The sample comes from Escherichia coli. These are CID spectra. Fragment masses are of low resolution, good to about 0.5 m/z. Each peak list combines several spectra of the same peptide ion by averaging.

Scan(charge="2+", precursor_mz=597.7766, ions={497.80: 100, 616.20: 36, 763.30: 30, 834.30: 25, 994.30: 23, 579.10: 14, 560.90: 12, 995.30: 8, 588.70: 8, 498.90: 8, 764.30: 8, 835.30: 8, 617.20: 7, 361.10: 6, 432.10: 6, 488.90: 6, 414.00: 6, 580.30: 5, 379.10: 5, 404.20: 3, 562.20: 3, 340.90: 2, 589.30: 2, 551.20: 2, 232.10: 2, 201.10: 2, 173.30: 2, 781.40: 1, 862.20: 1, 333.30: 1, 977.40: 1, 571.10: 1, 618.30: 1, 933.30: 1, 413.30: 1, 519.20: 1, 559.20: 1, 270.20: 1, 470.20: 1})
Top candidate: SIC[+57.0215]AFPDAADK
Probability correct: 99%
Lower-ranked matches: none
Modifications: carbamidomethylation on C3
Formula: C51H79N13O18S
Share of listed intensity explained: 82%
Backbone bonds with an ion: 5 of 10
Protein match: Protein/nucleic acid deglycase 1 (hchA, P31658)
Protein positions: 205-215
Residues the ladder does not order: S1-I2, P6-A9, D10-K11
Assigned peaks:
616.20: y6
763.30: y7
834.30: y8
994.30: y9
497.80: y9²⁺
361.10: b3
432.10: b4
579.10: b5
933.30: b9
414.00: b4-H2O
562.20: b5-NH3
551.20: a5
588.70: prec-H2O²⁺
617.20: y6 iso1
764.30: y7 iso1
835.30: y8 iso1
995.30: y9 iso1